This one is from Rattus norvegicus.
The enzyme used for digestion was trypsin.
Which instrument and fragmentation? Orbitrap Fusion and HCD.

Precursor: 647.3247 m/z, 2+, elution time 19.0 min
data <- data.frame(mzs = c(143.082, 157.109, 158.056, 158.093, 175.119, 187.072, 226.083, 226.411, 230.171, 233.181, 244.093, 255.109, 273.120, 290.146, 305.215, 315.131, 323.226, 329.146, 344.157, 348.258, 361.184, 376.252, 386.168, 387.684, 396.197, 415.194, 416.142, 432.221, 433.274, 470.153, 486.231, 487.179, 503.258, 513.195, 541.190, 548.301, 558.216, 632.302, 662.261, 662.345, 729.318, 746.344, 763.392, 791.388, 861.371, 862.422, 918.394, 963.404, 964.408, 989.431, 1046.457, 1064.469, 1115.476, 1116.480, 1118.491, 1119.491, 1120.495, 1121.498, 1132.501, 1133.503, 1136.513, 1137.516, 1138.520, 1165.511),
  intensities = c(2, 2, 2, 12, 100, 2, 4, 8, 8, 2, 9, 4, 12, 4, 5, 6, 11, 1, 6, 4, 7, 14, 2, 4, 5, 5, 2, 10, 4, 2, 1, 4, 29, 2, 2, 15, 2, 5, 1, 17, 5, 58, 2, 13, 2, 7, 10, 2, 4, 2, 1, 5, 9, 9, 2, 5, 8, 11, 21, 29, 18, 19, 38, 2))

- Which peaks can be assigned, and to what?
  143.08 AA internal
157.11 y1-H2O
158.09 y1-NH3
175.12 y1
187.07 AD internal
226.08 NE-H2O internal
244.09 NE internal
273.12 y2-NH3
290.15 y2
305.22 cleaved tag
315.13 NEA internal
329.15 AAAD internal
344.16 y3-NH3
348.26 a1
361.18 y3
376.25 b1
386.17 NEAA internal
415.19 y4-NH3
416.14 GDNE internal
432.22 y4
433.27 b2
486.23 y5-NH3
503.26 y5
548.30 b3
632.30 y6
662.35 b4
729.32 y7-NH3
746.34 y7
763.39 a5
791.39 b5
861.37 y8
862.42 b6
918.39 y9

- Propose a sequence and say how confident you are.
  (tmtpro)-AGDNEAAADR
P(correct): 99%

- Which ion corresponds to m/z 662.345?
  m/z: 662.345 | Ion: b4 | Description: the first 4 residues (AGDN), charge 1+

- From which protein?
  Contactin-2 (Cntn2, P22063), residues 856 to 865.

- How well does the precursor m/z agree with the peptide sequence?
  With a calculated m/z of 647.3214, the error comes to +5.2 ppm.